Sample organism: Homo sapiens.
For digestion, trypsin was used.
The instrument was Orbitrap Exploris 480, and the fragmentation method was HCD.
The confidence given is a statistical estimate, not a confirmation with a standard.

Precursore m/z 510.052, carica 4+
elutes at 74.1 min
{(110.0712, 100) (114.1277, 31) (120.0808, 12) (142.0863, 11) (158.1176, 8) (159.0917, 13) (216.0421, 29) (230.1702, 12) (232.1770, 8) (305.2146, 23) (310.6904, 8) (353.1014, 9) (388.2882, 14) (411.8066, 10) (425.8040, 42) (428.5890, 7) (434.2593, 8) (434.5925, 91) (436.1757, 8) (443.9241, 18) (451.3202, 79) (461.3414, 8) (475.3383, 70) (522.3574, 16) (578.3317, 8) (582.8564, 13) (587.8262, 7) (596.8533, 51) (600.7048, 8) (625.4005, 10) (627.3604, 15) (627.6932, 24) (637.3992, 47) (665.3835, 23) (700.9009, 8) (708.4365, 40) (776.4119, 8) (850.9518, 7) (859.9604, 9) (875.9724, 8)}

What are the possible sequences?
1) [+304.2071]-LK[+304.2071]VY[+79.9663]HAWK[+304.2071] (confidence 0.99)

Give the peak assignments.
immonium H (110.0712); y1 (451.3202); b3^2 (475.3383); b4^2 (596.8533); y2 (637.3992); b2^2 (425.8040); y3 (708.4365); immonium Y(ph) (216.0421); intact tag (305.2146); b5^2 (665.3835); b5^3 (443.9241); immonium W (159.0917); y2-NH3^2 (310.6904); b6^2 (700.9009)

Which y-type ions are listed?
y1, y2 and y3.

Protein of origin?
Unconventional myosin-VI (MYO6, Q9UM54), residues 1118 to 1125.

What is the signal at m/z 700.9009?
Peak at m/z 700.9009, assigned b6^2: the first 6 residues (LKVYHA), charge 2+.

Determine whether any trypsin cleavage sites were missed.
Missed cleavage count: 1; located after K2.